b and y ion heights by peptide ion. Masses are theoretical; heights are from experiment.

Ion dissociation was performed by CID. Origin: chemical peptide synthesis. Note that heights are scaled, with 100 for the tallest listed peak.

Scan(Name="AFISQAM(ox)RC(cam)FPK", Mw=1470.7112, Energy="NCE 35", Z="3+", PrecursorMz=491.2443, x=[147.113,196.121,219.113,244.166,276.136,332.197,354.187,391.234,419.229,427.704,461.234,463.223,527.252,547.287,551.265,570.768,614.784,618.325,627.310,700.844,707.366,765.360,854.401,925.438,1053.497,1081.492,1140.529,1228.560,1253.613], RelativeIntensity=[1,1,12,1,1,3,1,1,2,1,2,6,3,1,1,32,1,2,100,3,1,1,1,1,1,1,1,1,1], annotation=["y1+","y3++","b2+","y2+","y4++","b3+","y5++","y3+","b4+","y6++","b8++","y7++","y8++","b5+","y4+","y9++","b10++","b6+","y10++","y11++","y5+","b7+","y6+","y7+","y8+","b9+","y9+","b10+","y10+"])

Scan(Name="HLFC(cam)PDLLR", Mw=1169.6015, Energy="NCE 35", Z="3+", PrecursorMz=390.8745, x=[126.079,175.119,201.147,251.150,279.628,288.203,307.187,328.155,398.219,401.287,442.210,460.737,498.752,516.314,517.279,558.249,613.367,655.302,770.329,883.413], RelativeIntensity=[1,9,6,2,83,24,100,4,8,38,28,1,4,13,4,74,66,1,6,1], annotation=["b2++","y1+","y3++","b2+","b4++","y2+","y5++","b5++","b3+","y3+","b7++","y7++","b8++","y4+","y8++","b4+","y5+","b5+","b6+","b7+"])

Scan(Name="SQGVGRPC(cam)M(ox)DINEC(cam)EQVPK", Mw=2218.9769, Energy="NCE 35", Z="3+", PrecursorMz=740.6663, x=[216.098,236.150,244.166,273.119,293.159,343.234,372.188,380.687,421.701,429.209,445.208,471.293,495.218,502.229,552.732,558.771,585.310,600.335,609.274,616.285,666.295,682.363,689.802,760.366,769.818,810.832,818.344,842.394,889.408,989.429,1003.451,1066.980,1104.456,1116.535,1217.540,1231.562,1331.583,1378.598,1460.626,1635.681,1749.699], RelativeIntensity=[2,1,5,2,1,1,2,1,1,1,1,1,1,2,3,1,3,2,11,1,4,1,1,6,1,2,7,1,5,26,100,1,1,1,1,1,1,1,1,1,1], annotation=["b2+","y4++","y2+","b3+","b6++","y3+","b4+","y6++","b8++","b5+","y7++","y4+","b9++","y8++","b10++","y9++","b6+","y5+","b11++","y10++","b12++","b7+","y11++","y6+","y12++","b14++","y13++","b8+","y7+","b9+","y8+","y18++","b10+","y9+","b11+","y10+","b12+","y11+","b13+","y13+","b15+"])